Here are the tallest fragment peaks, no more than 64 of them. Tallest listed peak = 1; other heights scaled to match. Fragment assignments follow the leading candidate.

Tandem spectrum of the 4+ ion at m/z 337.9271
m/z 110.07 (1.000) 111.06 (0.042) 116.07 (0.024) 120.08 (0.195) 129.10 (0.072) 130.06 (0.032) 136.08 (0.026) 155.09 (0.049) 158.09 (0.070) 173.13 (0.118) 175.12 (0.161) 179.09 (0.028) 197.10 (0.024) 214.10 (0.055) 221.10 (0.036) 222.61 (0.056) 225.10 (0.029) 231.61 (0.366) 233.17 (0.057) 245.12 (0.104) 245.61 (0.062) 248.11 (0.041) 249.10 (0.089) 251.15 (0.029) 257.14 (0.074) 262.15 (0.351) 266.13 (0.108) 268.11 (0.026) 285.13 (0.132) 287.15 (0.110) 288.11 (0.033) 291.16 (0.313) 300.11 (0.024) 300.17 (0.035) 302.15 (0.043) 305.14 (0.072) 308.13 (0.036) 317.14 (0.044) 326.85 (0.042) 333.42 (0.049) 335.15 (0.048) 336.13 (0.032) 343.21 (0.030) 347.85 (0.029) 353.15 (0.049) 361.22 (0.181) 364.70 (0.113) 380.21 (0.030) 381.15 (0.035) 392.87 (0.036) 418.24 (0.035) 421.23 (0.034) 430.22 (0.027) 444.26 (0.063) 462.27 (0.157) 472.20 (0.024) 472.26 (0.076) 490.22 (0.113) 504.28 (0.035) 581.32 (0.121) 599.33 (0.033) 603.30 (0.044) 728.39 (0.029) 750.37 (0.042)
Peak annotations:
110.07,imm. H
120.08,imm. F
158.09,y1-17
175.12,y1
197.10,SH-28 internal
225.10,SH internal
245.12,y2-17
245.61,b4(2+)
248.11,b2-18
249.10,b2-17
251.15,HL internal
257.14,FH-28 internal
262.15,y2
266.13,b2
285.13,FH internal
291.16,y5-18(2+)
300.17,y5(2+)
302.15,b5(2+)
333.42,parent-18(4+)
335.15,b3-18
336.13,b3-17
343.21,y3-18
361.22,y3
364.70,y6-18(2+)
421.23,y7-18(2+)
462.27,y4
472.20,b4-18
490.22,b4
581.32,y5-18
599.33,y5
603.30,b5
728.39,y6-18
750.37,b6
Candidate peptides:
1) HQSHLFHTVSR (prob. 99%)
Modified residues: none
Molecular formula: C59H89N21O16
Mass error: -0.2 ppm
Share of listed intensity explained: 69%
Cleavages seen: 8 of 10
Source protein: Carbohydrate sulfotransferase 9 (CHST9, Q7L1S5)
Precursor neutral mass: 1347.679 Da

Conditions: Species sampled: Homo sapiens. Fragmentation by HCD.